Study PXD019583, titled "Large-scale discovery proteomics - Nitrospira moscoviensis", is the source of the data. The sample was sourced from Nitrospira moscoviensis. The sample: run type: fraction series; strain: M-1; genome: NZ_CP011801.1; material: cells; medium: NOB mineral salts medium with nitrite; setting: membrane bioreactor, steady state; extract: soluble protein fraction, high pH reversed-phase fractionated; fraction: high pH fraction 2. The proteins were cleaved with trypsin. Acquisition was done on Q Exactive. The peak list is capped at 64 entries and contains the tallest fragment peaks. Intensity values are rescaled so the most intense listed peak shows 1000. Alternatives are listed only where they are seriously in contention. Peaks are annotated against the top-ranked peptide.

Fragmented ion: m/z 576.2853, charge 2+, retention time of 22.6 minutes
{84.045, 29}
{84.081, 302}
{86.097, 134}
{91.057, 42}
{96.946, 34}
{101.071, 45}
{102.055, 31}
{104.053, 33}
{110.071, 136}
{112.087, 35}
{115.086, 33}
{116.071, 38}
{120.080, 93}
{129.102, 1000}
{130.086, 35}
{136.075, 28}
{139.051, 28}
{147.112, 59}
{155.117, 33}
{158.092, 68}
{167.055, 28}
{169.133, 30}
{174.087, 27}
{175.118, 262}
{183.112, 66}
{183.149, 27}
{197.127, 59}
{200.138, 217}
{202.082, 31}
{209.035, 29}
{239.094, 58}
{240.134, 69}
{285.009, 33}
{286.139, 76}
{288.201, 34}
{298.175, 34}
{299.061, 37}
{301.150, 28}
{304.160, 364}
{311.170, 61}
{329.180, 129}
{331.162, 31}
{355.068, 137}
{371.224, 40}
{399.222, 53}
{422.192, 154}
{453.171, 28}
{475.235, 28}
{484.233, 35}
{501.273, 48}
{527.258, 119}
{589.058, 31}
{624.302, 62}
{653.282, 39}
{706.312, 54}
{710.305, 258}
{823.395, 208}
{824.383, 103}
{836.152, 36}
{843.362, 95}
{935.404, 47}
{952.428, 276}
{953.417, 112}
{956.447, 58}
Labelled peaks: y1 +R 175.118 | y2 +E 304.160 | y5 +FSD 653.282 | y6 +G 710.305 | y7 +L 823.395 | y8 +E 952.428 | b2 +AK 200.138 | b3 +E 329.180 | y1-NH3 158.092 | y8-NH3 935.404 | b2-NH3 183.112 | b3-H2O 311.170 | internal KEL 371.224 | Imm-E-H2O 84.045 | Imm-K-NH3 84.081 | Imm-L/I 86.097 | Imm-E 102.055 | Imm-R-NH3 112.087 | Imm-F 120.080
Leading candidate: AKELGFSDER
Certainty: 0.99
Lower-ranked matches: -
Intensity explained: 44% | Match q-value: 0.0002 | Protein match: Carbamoyl phosphate synthase large chain (carB, A0A0K2GFT3) | Protein's organism: Nitrospira moscoviensis | Neutral mass: 1150.556 Da | Residues the ladder does not order: A1-K2, F6-D8